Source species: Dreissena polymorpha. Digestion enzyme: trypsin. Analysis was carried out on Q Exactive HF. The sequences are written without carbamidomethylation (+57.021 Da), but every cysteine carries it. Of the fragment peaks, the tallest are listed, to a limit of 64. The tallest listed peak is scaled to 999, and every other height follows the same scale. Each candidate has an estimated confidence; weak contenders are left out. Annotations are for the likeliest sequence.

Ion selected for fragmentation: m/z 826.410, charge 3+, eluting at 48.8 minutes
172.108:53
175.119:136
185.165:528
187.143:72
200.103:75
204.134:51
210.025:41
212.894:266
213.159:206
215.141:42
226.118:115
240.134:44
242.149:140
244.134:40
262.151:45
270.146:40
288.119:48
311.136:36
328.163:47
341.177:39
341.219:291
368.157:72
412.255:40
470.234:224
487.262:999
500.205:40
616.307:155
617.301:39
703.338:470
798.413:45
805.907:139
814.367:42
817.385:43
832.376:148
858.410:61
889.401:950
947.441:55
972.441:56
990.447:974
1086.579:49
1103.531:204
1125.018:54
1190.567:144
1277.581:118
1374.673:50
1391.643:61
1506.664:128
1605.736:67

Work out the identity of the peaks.
ion	m/z
y4	487.262
y9	990.447
y8	889.401
a2	185.165
y6	703.338
b3	341.219
y4-NH3	470.234
b2	213.159
y10	1103.531
y5	616.307
y7	832.376
y11	1190.567
internal IQ	242.149
y1	175.119
y14	1506.664
internal PQ	226.118
internal QA	200.103
internal LT-CO	187.143
y15	1605.736
y16-H2O^2	858.410
y13	1391.643
y9-H2O	972.441
internal QA-CO	172.108
internal TGE	288.119
internal QAQ	328.163
y2	262.151
internal LT	215.141
y7-H2O	814.367
b4	412.255
y4^2	244.134

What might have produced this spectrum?
VIQAQGFKVDNSSLTGESEPQSR (confidence 0.90)

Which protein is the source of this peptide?
Sodium/potassium-transporting ATPase subunit alpha (DPMN_079356, A0A9D3YSY5), residues 213 to 235; number of other genes with the same peptide: 1.

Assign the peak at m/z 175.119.
That's y1 at m/z 175.119, in other words the last residue (R), charge 1+.

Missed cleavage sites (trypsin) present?
1, after K8.

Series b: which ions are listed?
b2, b3 and b4.